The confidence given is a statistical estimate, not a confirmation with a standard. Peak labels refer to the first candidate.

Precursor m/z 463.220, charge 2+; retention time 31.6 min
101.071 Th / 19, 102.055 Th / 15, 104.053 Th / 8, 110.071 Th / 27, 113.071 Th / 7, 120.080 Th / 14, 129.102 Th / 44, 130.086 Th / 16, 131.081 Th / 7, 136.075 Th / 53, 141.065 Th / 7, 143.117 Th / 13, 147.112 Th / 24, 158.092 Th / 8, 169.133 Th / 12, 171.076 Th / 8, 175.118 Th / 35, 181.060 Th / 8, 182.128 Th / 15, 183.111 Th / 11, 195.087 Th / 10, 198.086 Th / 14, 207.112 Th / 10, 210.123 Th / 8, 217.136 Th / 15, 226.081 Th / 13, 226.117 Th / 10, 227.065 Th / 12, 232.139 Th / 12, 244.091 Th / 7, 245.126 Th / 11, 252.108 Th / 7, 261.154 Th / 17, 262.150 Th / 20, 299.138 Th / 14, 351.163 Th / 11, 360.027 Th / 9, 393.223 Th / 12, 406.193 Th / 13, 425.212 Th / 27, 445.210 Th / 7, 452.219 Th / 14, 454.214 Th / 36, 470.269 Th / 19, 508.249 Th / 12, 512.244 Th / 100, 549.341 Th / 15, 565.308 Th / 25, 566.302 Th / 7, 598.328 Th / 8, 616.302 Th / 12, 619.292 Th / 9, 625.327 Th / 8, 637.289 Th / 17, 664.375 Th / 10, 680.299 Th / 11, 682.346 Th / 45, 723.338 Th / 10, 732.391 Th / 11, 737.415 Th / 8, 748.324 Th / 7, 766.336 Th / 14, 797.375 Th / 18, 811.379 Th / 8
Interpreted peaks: 512.244 is y4, 136.075 is Y immonium, 682.346 is y6, 454.214 is p-H2O++, 175.118 is y1, 425.212 is y3, 262.150 is y2, 101.071 is a1, 797.375 is y7, 226.081 is b2-H2O, 227.065 is b2-NH3, 245.126 is y2-NH3, 625.327 is y5, 158.092 is y1-NH3, 244.091 is b2
Assignment: QN(+0.98)GLSYSR
Probability: 0.99
Could also be: none found
PTMs: deamidation on N2
Molecular formula: C38H60N12O15
Monoisotopic mass: 924.4301 Da
Explained intensity: 40%
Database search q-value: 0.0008
Species: Vibrio cholerae
Neutral mass: 924.425 Da
Residues the ladder does not order: none

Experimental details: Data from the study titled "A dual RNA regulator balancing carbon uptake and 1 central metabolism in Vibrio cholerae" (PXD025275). Sample source (organism): Vibrio cholerae O1 biovar El Tor str. N16961. Conditions of this sample: material: cell lysate immunoprecipitate; genotype: wild type with SPA-tagged vcdP over-expression plasmid; treatment: anti-FLAG pull-down; medium: LB; time: mid-log phase. Proteins were digested with trypsin. The mass spectrometer used was Q Exactive Plus, with HCD as the fragmentation method.